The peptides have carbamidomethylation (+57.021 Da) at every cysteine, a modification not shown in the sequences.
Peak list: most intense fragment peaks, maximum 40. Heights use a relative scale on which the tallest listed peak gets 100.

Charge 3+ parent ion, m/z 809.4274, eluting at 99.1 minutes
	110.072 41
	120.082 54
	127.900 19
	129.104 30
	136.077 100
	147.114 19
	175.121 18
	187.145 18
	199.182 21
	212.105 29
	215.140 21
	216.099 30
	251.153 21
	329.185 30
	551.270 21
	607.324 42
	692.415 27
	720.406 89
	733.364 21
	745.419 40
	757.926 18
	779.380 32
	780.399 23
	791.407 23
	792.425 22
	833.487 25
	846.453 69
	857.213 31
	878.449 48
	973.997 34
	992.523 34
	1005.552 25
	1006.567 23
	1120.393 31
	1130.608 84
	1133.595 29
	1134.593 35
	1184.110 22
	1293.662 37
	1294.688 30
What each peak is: 175.121 [y1 +R]; 733.364 [y5]; 846.453 [y6 +L]; 1130.608 [y9 +GNI]; 1293.662 [y10 +Y]; 251.153 [b2 +HI]; 607.324 [b5 +EVQ]; 720.406 [b6 +I]; 833.487 [b7 +L]; 1005.552 [b9 +GD]; 1133.595 [b10 +Q]; 692.415 [a6]; 110.072 [H immonium]; 136.077 [Y immonium]; 1134.593 [b10 13C]
Peptide candidates:
1) HIEVQILGDQYGNILH(ox)LYER	0.70
Measured neutral mass: 2425.260 Da

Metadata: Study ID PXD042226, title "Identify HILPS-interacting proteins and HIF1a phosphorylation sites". The sample derives from Homo sapiens. Sample conditions: material: RNA pull-down eluate; treatment: bait: biotinylated antisense HILPS RNA (control). Digestion enzyme: trypsin. Fragmentation was carried out by HCD, with Q Exactive as the instrument.